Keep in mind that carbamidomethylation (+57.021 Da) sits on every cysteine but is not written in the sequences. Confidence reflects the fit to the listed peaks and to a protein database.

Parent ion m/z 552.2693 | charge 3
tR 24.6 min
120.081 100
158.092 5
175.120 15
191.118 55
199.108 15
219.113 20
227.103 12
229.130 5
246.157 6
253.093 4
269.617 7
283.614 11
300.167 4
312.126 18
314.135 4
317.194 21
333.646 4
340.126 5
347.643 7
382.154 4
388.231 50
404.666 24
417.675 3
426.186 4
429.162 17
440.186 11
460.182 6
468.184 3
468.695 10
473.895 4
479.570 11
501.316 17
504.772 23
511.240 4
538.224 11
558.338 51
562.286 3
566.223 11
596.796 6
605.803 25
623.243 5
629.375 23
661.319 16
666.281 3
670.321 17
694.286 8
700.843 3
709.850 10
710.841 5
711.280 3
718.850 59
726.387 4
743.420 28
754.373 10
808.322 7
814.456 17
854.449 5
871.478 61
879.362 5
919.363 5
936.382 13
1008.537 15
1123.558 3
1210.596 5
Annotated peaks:
imm. F 120.081
y1-NH3 158.092
y1 175.120
a2 191.118
PE-CO internal 199.108
b2 219.113
PE internal 227.103
y2-NH3 229.130
y2 246.157
DH internal 253.093
y3-NH3 300.167
PES internal 314.135
y3 317.194
SDH internal 340.126
y4 388.231
PESD internal 429.162
y15³⁺ 479.570
y5 501.316
y11²⁺ 504.772
y6 558.338
y12²⁺ 562.286
PESDH internal 566.223
y13-H2O²⁺ 596.796
y13²⁺ 605.803
PESDHG internal 623.243
y7 629.375
y14-H2O²⁺ 661.319
y14²⁺ 670.321
y15-H2O²⁺ 709.850
y15²⁺ 718.850
y8-NH3 726.387
y8 743.420
y16²⁺ 754.373
y9 814.456
y10-NH3 854.449
y10 871.478
y11 1008.537
y12 1123.558
y13 1210.596
Assignment: FAPESDHGANAGLAAAR
ID confidence: 0.99
Precursor error: +0.1 ppm
Matched intensity: 80%
Bond coverage: 16 of 16
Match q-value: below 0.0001
Source protein: Cytochrome c peroxidase, mitochondrial (CCP1, Q4ING3)
Residues: 137-153
Measured neutral mass: 1653.786 Da

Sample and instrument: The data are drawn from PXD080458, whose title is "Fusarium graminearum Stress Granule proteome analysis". The sample is from Fusarium graminearum. Sample conditions: extract: stress granule-enriched fraction. The protein sample was treated with trypsin for digestion. The instrument in this experiment was Q Exactive.